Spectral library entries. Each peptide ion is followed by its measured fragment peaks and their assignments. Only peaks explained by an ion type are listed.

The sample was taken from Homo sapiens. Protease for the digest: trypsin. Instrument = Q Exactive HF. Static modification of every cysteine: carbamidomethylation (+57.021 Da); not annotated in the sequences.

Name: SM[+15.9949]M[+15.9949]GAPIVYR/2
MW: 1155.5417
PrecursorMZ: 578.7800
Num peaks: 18
136.076 60 imm Y
171.077 133 b2-CH4SO
175.119 291 y1
205.064 66 int(M[+15.9949]G)
235.074 306 b2
276.101 75 int(M[+15.9949]GA)
310.214 44 int(PIV)
321.158 47 y2-NH3
324.197 64 y5(2+)
338.182 67 y2
420.227 47 y3-NH3
437.252 82 y3
446.170 48 b5-CH4SO
630.360 34 y5-NH3
647.389 999 y5
775.447 537 y7
858.485 535 y8-CH4SO
922.482 261 y8
Estimated confidence: firm

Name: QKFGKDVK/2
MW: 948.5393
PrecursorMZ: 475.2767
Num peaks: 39
101.071 30 a1
120.081 56 imm F
129.103 999 y1-H2O
130.086 196 y1-NH3
147.113 410 y1
186.123 55 int(GK)
222.124 87 b4-H2O(2+)
228.171 54 y2-H2O
229.154 20 y2-NH3
239.150 257 b2-H2O
240.134 191 b2-NH3
244.130 12 int(KD)
246.181 521 y2
301.151 29 int(GKD)
333.192 43 int(KFG)
343.198 14 y3-H2O
343.685 13 b6-H2O(2+)
344.180 11 y3-NH3
361.208 56 y3
386.217 28 b3-H2O
387.201 60 b3-NH3
393.217 31 b7-H2O(2+)
400.218 42 int(GKDV)
404.230 26 b3
444.226 23 b4-NH3
448.218 133 int(FGKD)
461.253 14 b4
466.275 176 prec-H2O(2+)
466.768 167 prec-NH3(2+)
489.305 12 y4
546.326 124 y5
571.337 26 b5-H2O
572.318 47 b5-NH3
675.380 32 y6-H2O
686.362 108 b6-H2O
687.349 122 b6-NH3
693.393 270 y6
785.430 36 b7-H2O
821.486 25 y7
Estimated confidence: firm

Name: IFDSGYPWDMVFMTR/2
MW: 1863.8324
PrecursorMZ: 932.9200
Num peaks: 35
120.081 320 imm F
136.075 232 imm Y
175.118 109 y1
203.067 24 int(DS)
233.164 239 a2
242.076 77 int(DSG-H2O)
256.144 20 int(PW-CO)
260.087 59 int(DSG)
261.159 82 b2
263.102 65 int(FD)
276.165 56 y2
284.138 66 int(PW)
308.123 108 int(SGY)
350.133 60 int(FDS)
376.184 62 b3
399.166 164 int(PWD)
407.209 38 y3
423.149 83 int(DSGY)
492.243 17 a5
520.239 18 b5
530.204 32 int(PWDM)
554.275 120 y4
591.772 27 y9(2+)
629.272 18 int(PWDMV)
653.344 27 y5
776.338 35 int(PWDMVF)
784.382 291 y6
899.415 118 y7
1085.486 59 y8
1165.538 22 y9-NH3
1182.543 999 y9
1345.590 61 y10
1402.606 76 y11
1489.636 67 y12
1604.699 47 y13
Estimated confidence: firm

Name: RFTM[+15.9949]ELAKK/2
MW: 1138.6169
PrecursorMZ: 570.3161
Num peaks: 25
101.108 10 imm K
129.102 999 y1-H2O
130.086 194 y1-NH3
147.113 297 y1
257.197 44 y2-H2O
258.180 12 y2-NH3
275.208 148 y2
341.155 22 b5(2+)
346.245 50 y3
459.331 15 y4
538.316 702 prec-CH4SO(2+)
552.254 15 b4
561.313 21 prec-H2O(2+)
561.803 14 prec-NH3(2+)
617.304 115 b5-CH4SO
681.302 163 b5
730.392 97 b6-CH4SO
766.393 48 a6
794.383 109 b6
801.425 309 b7-CH4SO
818.451 21 y7-H2O
837.433 128 a7
865.425 244 b7
929.519 226 b8-CH4SO
993.515 101 b8
Estimated confidence: firm

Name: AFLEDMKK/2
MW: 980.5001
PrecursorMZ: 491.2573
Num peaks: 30
102.055 23 imm E
104.053 13 imm M
120.081 999 imm F
129.102 789 y1-H2O
130.086 68 y1-NH3
147.113 119 y1
191.118 977 a2
215.139 50 int(LE-CO)
219.113 315 b2
233.165 129 int(FL-CO)
243.134 73 int(LE)
245.076 54 int(ED)
257.196 30 y2-H2O
260.142 109 int(MK)
261.159 29 int(FL)
275.208 121 y2
358.109 17 int(EDM-H2O)
358.160 315 int(LED)
375.168 16 int(DMK)
376.114 22 int(EDM)
382.204 67 y6(2+)
406.247 152 y3
455.737 72 y7(2+)
489.203 22 int(LEDM)
504.213 13 int(EDMK)
521.275 146 y4
632.302 79 y5-H2O
650.317 297 y5
745.391 25 y6-H2O
763.400 457 y6
Estimated confidence: firm